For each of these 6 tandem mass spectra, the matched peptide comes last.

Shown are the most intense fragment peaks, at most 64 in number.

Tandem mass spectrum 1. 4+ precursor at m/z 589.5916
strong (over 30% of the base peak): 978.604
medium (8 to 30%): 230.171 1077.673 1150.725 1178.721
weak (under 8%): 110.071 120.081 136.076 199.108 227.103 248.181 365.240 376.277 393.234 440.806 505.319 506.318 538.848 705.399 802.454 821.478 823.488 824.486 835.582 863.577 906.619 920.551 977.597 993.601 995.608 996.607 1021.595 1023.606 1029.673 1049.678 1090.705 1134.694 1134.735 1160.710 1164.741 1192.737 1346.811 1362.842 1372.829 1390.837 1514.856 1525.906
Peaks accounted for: imm Y (136.08) | tag ion (230.17) | y1 (376.28) | y2 (505.32) | y4 (705.40) | y5 (802.45) | b5 (1029.67) | a6 (1164.74) | b6 (1192.74) | a8 (1362.84) | b8-H2O (1372.83) | b8 (1390.84)
Assignment: [TMT6plex]-IETVK[TMT6plex]YPTYPEAEK[TMT6plex]
Match probability: 90%
Formula: C101[13C]12H178N19[15N]3O31
Precursor mass error: +1.3 ppm
Bond coverage: 7 of 13
Protein match: Alpha-(1,6)-fucosyltransferase (FUT8, Q9BYC5)
Protein positions: 562-575
Taxon: Homo sapiens

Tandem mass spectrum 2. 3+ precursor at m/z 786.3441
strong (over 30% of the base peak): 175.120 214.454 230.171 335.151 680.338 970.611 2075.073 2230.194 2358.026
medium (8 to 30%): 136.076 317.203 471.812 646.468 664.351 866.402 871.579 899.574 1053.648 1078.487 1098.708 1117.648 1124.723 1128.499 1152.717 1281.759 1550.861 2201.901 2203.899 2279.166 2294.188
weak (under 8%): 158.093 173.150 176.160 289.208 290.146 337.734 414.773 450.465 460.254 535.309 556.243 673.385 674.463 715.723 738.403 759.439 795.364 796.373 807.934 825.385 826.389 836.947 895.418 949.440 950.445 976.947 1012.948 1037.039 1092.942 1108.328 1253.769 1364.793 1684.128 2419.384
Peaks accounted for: imm Y (136.08) | y1-NH3 (158.09) | y1 (175.12) | tag ion (230.17) | a1 (289.21) | b1 (317.20) | y2 (335.15) | b3 (535.31) | b4 (664.35) | b6 (895.42) | y5-NH3 (950.45)
Assignment: [TMT6plex]-SFAEC[Carbamidomethyl]AYGDC[Carbamidomethyl]C[Carbamidomethyl]K[TMT6plex]DC[Carbamidomethyl]R
Match probability: 90%
Formula: C90[13C]8H151N25[15N]2O32S4
Precursor mass error: -0.2 ppm
Bond coverage: 6 of 14
Protein match: Disintegrin and metalloproteinase domain-containing protein 9 (ADAM9, Q13443)
Protein positions: 451-465
Taxon: Homo sapiens

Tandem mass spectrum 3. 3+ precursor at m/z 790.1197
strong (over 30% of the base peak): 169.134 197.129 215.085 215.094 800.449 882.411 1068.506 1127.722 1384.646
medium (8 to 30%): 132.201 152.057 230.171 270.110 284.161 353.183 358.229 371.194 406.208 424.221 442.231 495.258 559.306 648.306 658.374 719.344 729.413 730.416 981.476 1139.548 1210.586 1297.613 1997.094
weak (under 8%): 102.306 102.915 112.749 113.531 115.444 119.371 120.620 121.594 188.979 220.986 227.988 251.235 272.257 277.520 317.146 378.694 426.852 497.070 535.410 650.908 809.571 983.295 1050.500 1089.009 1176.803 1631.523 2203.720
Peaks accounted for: tag ion (230.17) | b1 (358.23) | b3 (559.31) | b4 (658.37) | b5 (729.41) | b6 (800.45) | y6 (1127.72)
Assignment: [TMT6plex]-QSNVAAPGDATPPAEK[TMT6plex]K[TMT6plex]
Match probability: 90%
Formula: C95[13C]12H177N24[15N]3O32
Precursor mass error: +0.3 ppm
Bond coverage: 6 of 16
Protein match: Serine/threonine-protein phosphatase 1 regulatory subunit 10 (PPP1R10, Q96QC0)
Protein positions: 246-262
Taxon: Homo sapiens

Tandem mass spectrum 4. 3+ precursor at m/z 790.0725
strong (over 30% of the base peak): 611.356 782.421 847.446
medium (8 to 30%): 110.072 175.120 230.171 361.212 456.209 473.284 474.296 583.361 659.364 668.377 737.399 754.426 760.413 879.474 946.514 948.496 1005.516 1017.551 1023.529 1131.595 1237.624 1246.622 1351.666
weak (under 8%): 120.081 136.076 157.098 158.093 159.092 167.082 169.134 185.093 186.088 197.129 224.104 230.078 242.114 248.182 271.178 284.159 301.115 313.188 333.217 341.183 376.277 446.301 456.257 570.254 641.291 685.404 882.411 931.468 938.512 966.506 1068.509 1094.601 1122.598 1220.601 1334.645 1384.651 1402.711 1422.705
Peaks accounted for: imm H (110.07) | int. GV (157.10) | y1-NH3 (158.09) | imm W (159.09) | int. PS-H2O (167.08) | y1 (175.12) | int. PS (185.09) | int. NA (186.09) | int. PSG-H2O (224.10) | int. DN (230.08) | tag ion (230.17) | int. PSG (242.11) | y2-NH3 (271.18) | int. DNA (301.12) | a1 (333.22) | int. PSGV (341.18) | b1 (361.21) | a2 (446.30) | int. PSGVD (456.21) | y5-NH3 (456.26) | y5 (473.28) | b2 (474.30) | int. PSGVDN (570.25) | a3 (583.36) | b3 (611.36) | y6 (659.36) | b4 (668.38) | a5 (754.43) | y7 (760.41) | b5 (782.42) | y8 (847.45) | b6 (879.47) | a7 (938.51) | y9 (946.51) | b7-H2O (948.50) | b7 (966.51) | b8-H2O (1005.52) | y10 (1017.55) | b8 (1023.53) | a9 (1094.60) | b9 (1122.60) | y11 (1131.60) | b10-NH3 (1220.60) | b10 (1237.62) | y12 (1246.62) | b11-NH3 (1334.65) | b11 (1351.67) | y14 (1402.71) | b12 (1422.71)
Assignment: [TMT6plex]-MIHGNPSGVDNAVSTWGGALR
Match probability: 99%
Formula: C99[13C]4H163N30[15N]O31S
Precursor mass error: +0.0 ppm
Bond coverage: 17 of 20
Protein match: Mevalonate kinase (MVK, Q03426)
Protein positions: 195-215
Taxon: Homo sapiens

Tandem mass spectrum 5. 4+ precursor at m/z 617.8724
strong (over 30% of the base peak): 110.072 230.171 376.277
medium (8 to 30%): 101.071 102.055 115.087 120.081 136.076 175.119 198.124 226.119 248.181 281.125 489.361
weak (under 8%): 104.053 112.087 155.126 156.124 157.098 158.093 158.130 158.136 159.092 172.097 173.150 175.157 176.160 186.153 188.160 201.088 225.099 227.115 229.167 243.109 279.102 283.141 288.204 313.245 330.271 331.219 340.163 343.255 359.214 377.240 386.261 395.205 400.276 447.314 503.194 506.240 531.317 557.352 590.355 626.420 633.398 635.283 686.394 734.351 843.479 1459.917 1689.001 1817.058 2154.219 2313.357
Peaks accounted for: imm Q (101.07) | imm E (102.06) | imm Y (136.08) | imm W (159.09) | tag ion (230.17) | a1 (331.22) | b1 (359.21) | y1 (376.28) | y2 (489.36) | b8 (1689.00) | b9 (1817.06)
Assignment: [TMT6plex]-ETQK[TMT6plex]K[TMT6plex]WAEQYLK[TMT6plex]
Match probability: 90%
Formula: C103[13C]16H190N22[15N]4O29
Precursor mass error: -0.2 ppm
Bond coverage: 5 of 11
Protein match: Endoplasmic reticulum resident protein 29 (ERP29, P30040)
Protein positions: 193-204
Taxon: Homo sapiens

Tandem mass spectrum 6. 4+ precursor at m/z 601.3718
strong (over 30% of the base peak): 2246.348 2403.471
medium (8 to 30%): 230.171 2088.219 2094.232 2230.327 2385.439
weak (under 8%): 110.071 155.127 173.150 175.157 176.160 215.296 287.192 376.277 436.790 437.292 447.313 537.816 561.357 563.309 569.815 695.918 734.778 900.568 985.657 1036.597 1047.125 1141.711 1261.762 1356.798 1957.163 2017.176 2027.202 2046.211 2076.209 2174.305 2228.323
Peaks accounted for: tag ion (230.17) | b1 (287.19) | y1 (376.28) | y2 (447.31) | y3 (561.36) | b4 (900.57) | b6 (1141.71) | y7 (1261.76) | b8 (1356.80) | b12 (2027.20)
Assignment: [TMT6plex]-GQQK[TMT6plex]IQSQQK[TMT6plex]NAK[TMT6plex]
Match probability: 90%
Formula: C93[13C]16H188N26[15N]4O29
Precursor mass error: +0.2 ppm
Bond coverage: 7 of 12
Protein match: Zinc finger protein 706 (ZNF706, Q9Y5V0)
Protein positions: 4-16
Taxon: Homo sapiens

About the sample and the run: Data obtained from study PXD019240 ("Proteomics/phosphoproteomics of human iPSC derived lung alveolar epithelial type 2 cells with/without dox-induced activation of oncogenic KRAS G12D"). Species: Homo sapiens. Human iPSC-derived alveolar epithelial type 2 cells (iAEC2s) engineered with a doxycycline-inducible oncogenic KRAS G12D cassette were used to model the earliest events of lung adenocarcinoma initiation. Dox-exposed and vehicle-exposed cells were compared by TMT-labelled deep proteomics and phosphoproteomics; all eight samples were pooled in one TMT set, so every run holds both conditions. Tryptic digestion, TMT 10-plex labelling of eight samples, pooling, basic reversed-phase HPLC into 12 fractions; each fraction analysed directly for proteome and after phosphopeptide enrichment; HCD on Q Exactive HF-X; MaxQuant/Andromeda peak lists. The enzyme used for digestion was trypsin. The data come from Q Exactive HF-X. The software merged each recognised isotope cluster into one peak at charge 1.